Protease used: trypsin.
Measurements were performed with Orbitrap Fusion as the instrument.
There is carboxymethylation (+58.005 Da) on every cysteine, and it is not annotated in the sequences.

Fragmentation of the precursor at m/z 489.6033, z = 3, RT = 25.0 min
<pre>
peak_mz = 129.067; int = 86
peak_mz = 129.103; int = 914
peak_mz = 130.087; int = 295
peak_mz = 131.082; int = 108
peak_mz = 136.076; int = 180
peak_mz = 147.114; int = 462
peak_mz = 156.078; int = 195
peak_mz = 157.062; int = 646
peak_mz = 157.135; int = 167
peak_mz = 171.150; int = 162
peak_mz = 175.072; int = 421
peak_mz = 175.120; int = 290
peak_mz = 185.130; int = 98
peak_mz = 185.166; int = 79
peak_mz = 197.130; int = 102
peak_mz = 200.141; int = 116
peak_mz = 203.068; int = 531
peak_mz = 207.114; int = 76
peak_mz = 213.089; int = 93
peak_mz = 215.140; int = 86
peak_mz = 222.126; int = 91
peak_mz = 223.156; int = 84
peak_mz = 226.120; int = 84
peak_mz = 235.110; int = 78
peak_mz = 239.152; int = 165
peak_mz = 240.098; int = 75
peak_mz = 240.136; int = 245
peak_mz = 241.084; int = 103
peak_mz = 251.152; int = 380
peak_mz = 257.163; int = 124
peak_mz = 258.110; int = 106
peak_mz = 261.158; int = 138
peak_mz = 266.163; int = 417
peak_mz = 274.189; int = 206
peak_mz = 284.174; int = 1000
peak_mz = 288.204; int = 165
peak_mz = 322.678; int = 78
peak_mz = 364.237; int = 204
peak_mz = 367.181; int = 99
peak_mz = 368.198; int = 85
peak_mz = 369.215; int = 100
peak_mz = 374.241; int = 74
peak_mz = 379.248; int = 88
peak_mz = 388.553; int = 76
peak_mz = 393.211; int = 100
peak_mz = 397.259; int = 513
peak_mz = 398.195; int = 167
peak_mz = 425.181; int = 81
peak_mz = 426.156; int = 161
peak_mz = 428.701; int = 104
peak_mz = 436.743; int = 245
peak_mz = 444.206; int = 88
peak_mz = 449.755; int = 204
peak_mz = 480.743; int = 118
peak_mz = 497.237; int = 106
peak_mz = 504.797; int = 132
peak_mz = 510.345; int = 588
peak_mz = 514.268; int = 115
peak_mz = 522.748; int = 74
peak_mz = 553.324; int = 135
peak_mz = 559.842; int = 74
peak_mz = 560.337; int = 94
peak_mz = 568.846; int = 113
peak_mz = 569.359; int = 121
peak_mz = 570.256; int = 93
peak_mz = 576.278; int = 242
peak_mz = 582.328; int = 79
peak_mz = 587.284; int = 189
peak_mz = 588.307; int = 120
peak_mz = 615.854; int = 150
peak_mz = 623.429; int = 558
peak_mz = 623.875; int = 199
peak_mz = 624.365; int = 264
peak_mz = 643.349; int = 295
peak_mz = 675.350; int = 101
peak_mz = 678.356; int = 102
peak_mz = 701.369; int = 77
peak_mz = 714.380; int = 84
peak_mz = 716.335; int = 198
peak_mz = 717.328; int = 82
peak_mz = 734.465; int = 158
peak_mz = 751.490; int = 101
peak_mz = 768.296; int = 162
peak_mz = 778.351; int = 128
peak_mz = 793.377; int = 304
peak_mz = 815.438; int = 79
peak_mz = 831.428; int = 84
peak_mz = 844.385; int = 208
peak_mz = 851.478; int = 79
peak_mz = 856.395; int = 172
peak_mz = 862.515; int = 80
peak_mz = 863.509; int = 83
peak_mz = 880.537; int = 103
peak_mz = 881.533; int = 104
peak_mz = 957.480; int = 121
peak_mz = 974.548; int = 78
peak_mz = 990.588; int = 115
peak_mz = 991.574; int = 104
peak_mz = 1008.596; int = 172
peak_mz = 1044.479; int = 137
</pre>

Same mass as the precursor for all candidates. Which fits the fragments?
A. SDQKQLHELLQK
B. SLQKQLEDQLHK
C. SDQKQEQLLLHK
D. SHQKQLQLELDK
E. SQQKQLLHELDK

The answer is C.

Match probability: 99%
Matched peaks: y1-H2O at 129.103; y1-NH3 at 130.087; y1 at 147.114; a2 at 175.072; b2 at 203.068; y2-H2O at 266.163; y2 at 284.174; int LLH at 364.237; y3-H2O at 379.248; y3 at 397.259; y8++ at 504.797; y4 at 510.345; int QKQE at 514.268; y9-H2O++ at 559.842; y9-NH3++ at 560.337; y9++ at 568.846; b5-NH3 at 570.256; b5 at 587.284; y5 at 623.429; y10-H2O++ at 623.875; y10-NH3++ at 624.365; b6 at 716.335; y6-NH3 at 734.465; y6 at 751.490; b7 at 844.385; y7-H2O at 862.515; y7-NH3 at 863.509; y7 at 880.537; y7 13C at 881.533; b8 at 957.480; y8-H2O at 990.588; y8-NH3 at 991.574; y8 at 1008.596